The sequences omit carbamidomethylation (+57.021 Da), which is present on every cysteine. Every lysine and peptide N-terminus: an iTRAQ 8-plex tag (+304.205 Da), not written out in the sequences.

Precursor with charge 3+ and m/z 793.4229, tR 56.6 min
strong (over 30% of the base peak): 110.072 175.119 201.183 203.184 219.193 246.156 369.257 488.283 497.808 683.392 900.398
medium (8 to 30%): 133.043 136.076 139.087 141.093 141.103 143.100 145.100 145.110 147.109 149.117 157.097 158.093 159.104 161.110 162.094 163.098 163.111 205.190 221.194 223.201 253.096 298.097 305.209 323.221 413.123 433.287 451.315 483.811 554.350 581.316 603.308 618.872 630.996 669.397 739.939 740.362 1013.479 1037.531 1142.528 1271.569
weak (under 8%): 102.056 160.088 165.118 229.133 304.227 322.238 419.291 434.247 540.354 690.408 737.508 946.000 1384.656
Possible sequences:
1. KQELEEICHDLEAR 99%
Modifications: only the fixed ones | Calculated monoisotopic mass: 2377.2521 Da | Backbone bonds with an ion: 12 of 13 | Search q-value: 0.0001 | Species: Homo sapiens | Measured neutral mass: 2377.247 Da
What each peak is: 102.056 -> imm(E); 110.072 -> imm(H); 133.043 -> imm(C(cam)); 158.093 -> y1-NH3; 175.119 -> y1; 229.133 -> y2-NH3; 246.156 -> y2; 298.097 -> internal CH; 369.257 -> b1^2+; 413.123 -> internal CHD; 433.287 -> b2^2+; 488.283 -> y4; 497.808 -> b3^2+; 554.350 -> b4^2+; 603.308 -> y5; 618.872 -> b5^2+; 683.392 -> b6^2+; 737.508 -> b1; 739.939 -> b7^2+; 740.362 -> y6; 900.398 -> y7; 946.000 -> b10^2+; 1013.479 -> y8; 1142.528 -> y9; 1271.569 -> y10; 1384.656 -> y11

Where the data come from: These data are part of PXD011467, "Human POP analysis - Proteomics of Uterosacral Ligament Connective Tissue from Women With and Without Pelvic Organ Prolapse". The sample was taken from Homo sapiens. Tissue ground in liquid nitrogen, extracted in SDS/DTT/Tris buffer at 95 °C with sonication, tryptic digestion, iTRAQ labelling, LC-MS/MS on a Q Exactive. Recorded for this sample: material: uterosacral ligament connective tissue. The proteins underwent trypsin digestion. For these measurements the instrument was Q Exactive.